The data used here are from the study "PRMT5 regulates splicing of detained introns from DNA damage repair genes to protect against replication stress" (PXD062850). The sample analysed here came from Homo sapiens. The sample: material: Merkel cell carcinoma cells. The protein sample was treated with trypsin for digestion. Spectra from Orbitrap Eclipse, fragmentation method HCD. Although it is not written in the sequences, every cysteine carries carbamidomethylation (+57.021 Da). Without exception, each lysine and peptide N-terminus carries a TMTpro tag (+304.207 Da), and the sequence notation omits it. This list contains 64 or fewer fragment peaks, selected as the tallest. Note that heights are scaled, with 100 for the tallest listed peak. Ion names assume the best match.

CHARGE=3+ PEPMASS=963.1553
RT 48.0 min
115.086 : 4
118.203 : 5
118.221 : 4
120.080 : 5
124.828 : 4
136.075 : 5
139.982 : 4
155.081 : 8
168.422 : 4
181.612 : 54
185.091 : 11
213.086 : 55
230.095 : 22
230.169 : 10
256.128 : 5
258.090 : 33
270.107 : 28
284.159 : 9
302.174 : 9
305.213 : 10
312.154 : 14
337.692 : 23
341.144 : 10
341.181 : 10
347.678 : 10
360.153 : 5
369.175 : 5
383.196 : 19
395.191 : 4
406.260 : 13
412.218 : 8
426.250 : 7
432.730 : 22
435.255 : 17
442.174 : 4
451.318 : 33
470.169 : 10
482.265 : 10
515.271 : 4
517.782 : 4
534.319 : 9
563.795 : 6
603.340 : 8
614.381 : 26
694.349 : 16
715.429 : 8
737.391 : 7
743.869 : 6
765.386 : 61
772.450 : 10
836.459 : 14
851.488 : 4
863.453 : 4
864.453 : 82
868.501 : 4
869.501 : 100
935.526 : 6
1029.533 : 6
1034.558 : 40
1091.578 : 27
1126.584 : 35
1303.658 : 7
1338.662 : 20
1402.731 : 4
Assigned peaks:
  451.318 y1 +K
  614.381 y2 +Y
  715.429 y3 +T
  772.450 y4 +G
  869.501 y5 +P
  435.255 y5^2+
  1029.533 y6 +C
  515.271 y6^2+
  1126.584 y7 +P
  563.795 y7^2+
  1338.662 y9 +PD
  406.260 b1 +T
  534.319 b2 +Q
  694.349 b3 +C
  765.386 b4 +A
  864.453 b5 +V
  1034.558 b7 +VA
  1091.578 b8 +G
  1303.658 b10 +PD
  1402.731 b11 +V
  851.488 y5-H2O
  426.250 y5-H2O^2+
  737.391 a4
  836.459 a5
  155.081 GP internal
  185.091 PD-CO internal
  213.086 PD internal
  230.095 PC-CO internal
  256.128 PGT internal
  258.090 PC internal
  270.107 GPD internal
  312.154 PDV internal
  341.144 AGPD internal
  360.153 FPD internal
  369.175 GPDV internal
  470.169 PDPC internal
  120.080 F immonium
  136.075 Y immonium
  305.213 whole tag
Putative peptide: TQCAVVAGPDVFPDPCPGTYK 0.99
Mods: only the fixed ones
Calculated monoisotopic mass: 2886.4541 Da
Error: -3.5 ppm
Share of listed intensity explained: 76%
Cleavages seen: 17 of 20
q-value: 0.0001
From protein: Adhesion G protein-coupled receptor L3 (ADGRL3, Q9HAR2)
Position in protein: 95-115
Protein's organism: Homo sapiens
Observed mass: 2886.444 Da